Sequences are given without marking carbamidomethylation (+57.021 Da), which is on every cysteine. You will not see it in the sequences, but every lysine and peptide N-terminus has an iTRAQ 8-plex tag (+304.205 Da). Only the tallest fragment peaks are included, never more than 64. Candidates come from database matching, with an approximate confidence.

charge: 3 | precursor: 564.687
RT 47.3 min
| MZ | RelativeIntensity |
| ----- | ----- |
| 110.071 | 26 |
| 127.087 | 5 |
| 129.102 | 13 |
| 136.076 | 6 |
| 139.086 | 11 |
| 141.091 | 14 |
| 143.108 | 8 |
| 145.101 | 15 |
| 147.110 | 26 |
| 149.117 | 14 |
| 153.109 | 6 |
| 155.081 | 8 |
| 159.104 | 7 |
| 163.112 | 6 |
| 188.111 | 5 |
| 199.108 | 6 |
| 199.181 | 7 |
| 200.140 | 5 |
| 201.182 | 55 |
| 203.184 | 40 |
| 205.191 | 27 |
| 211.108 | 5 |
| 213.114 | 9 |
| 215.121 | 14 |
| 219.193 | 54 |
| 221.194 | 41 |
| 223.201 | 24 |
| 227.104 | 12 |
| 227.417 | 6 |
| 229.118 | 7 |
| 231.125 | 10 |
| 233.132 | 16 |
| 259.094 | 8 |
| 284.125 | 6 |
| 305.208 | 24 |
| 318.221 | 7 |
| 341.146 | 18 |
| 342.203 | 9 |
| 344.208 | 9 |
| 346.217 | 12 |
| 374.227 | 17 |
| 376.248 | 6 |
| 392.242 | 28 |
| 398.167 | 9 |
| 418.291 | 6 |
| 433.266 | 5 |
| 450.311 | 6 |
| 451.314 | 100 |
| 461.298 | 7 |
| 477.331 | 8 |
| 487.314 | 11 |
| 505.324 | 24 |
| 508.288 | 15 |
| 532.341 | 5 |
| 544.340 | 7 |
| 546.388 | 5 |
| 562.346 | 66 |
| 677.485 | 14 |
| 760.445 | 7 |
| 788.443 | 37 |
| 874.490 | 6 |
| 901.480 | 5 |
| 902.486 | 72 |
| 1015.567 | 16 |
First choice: SLGPENLLLK
Certainty: 99%
Modified residues: only the fixed ones | Formula: C63[13C]14H134N18[15N]2O21 | Monoisotopic mass: 1691.0443 Da | Backbone bonds with an ion: 7 of 9 | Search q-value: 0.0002 | Precursor neutral mass: 1691.039 Da
Fragment annotation: 451.314 (y1), 677.485 (y3), 392.242 (b1), 505.324 (b2), 562.346 (b3), 788.443 (b5), 902.486 (b6), 1015.567 (b7), 546.388 (y2-H2O), 487.314 (b2-H2O), 544.340 (b3-H2O), 477.331 (a2), 760.445 (a5), 874.490 (a6), 341.146 (PEN internal), 398.167 (GPEN internal), 305.208 (tag ion)

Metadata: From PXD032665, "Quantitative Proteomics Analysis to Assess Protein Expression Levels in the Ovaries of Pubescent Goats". The sample was prepared from Capra hircus. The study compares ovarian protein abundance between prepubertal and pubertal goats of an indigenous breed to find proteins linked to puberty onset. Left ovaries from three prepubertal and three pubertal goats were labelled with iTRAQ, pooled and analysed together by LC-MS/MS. Sample conditions: strain: Anhui white goat; material: ovary; itraq mix: prepubertal and pubertal ovaries. Protease used: trypsin. Recorded on Q Exactive HF.